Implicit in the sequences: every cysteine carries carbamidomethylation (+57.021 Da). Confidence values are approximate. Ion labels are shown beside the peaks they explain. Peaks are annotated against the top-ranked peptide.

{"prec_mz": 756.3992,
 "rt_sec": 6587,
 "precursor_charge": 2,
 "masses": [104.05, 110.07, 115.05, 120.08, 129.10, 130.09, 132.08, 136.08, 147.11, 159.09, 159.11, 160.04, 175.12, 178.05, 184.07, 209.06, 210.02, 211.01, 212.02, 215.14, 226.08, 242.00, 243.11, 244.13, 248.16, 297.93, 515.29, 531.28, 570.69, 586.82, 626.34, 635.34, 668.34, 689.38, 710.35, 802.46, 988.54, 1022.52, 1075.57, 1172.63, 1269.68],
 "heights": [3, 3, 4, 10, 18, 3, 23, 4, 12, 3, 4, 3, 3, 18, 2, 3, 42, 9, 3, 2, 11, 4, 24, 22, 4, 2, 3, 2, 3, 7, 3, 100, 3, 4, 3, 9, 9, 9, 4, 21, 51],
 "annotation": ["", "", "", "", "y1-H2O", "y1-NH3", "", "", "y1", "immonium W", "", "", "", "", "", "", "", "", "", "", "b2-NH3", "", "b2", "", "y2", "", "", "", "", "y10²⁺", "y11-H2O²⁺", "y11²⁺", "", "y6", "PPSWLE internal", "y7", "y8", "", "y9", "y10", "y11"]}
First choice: NQPPSWLELQATK 0.99
Modifications: none; Formula: C68H106N18O21; Precursor mass error: +3.9 ppm; Cleavages seen: 8 of 12; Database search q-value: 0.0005; Source protein: Myosin-VIIa (ck, Q9V3Z6); Observed mass: 1510.784 Da; Residues whose order the peaks leave open: N1-Q2, E8-A11

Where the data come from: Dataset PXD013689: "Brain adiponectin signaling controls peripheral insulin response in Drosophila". The sample analysed here came from Drosophila melanogaster. Sample conditions: material: whole larvae lysate; extract: anti-Myc immunoprecipitation. Enzyme: trypsin. Mass spectrometer: Q Exactive.